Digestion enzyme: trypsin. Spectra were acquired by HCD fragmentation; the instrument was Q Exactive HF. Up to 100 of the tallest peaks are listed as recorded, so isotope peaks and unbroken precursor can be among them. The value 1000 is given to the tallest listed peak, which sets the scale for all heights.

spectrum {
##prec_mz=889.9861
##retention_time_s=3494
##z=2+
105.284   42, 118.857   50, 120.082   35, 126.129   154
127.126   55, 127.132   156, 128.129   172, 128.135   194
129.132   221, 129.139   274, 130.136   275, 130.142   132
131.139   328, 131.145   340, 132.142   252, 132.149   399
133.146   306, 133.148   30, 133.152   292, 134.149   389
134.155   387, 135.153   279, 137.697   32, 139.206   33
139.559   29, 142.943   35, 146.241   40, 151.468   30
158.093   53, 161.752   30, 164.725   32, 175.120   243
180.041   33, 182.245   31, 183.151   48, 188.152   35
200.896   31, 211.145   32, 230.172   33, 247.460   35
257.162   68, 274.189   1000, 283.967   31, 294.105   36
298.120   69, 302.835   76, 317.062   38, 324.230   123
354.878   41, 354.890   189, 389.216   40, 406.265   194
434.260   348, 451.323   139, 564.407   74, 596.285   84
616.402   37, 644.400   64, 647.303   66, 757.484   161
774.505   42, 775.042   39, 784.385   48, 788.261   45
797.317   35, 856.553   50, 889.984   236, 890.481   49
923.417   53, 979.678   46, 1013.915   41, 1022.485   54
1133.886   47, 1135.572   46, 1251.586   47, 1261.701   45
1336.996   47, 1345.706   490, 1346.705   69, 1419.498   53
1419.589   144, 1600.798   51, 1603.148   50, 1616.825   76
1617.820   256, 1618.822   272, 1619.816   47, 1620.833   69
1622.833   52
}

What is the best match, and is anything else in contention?
(tmtpro)-EPLIVFEEEDVR
Certainty: 99%

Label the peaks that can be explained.
- 120.082: imm(F)
- 126.129: reporter ion
- 127.126: reporter ion
- 127.132: reporter ion
- 128.129: reporter ion
- 128.135: reporter ion
- 129.132: reporter ion
- 129.139: reporter ion
- 130.136: reporter ion
- 130.142: reporter ion
- 131.139: reporter ion
- 131.145: reporter ion
- 132.142: reporter ion
- 132.149: reporter ion
- 133.146: reporter ion
- 133.148: reporter ion
- 133.152: reporter ion
- 134.149: reporter ion
- 134.155: reporter ion
- 135.153: reporter ion
- 158.093: y(1)-NH3
- 175.120: y(1)
- 183.151: int. PL-CO
- 211.145: int. PL
- 257.162: y(2)-NH3
- 274.189: y(2)
- 324.230: int. PLI
- 389.216: y(3)
- 406.265: a(1)
- 434.260: b(1)
- 616.402: a(3)
- 644.400: b(3)
- 647.303: y(5)
- 757.484: b(4)
- 856.553: b(5)
- 889.984: precursor++
- 890.481: precursor++ isotope
- 923.417: y(7)
- 1022.485: y(8)
- 1135.572: y(9)
- 1261.701: b(8)
- 1345.706: y(11)
- 1346.705: y(11) isotope

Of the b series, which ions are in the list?
b1, b3, b4, b5 and b8.

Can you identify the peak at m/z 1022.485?
The signal at m/z 1022.485 corresponds to y(8), namely the last 8 residues (VFEEEDVR), charge 1+.

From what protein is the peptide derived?
Cadherin-11 (Cdh11, P55288), residues 646 to 657.

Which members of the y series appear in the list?
y1, y2, y3, y5, y7, y8, y9 and y11.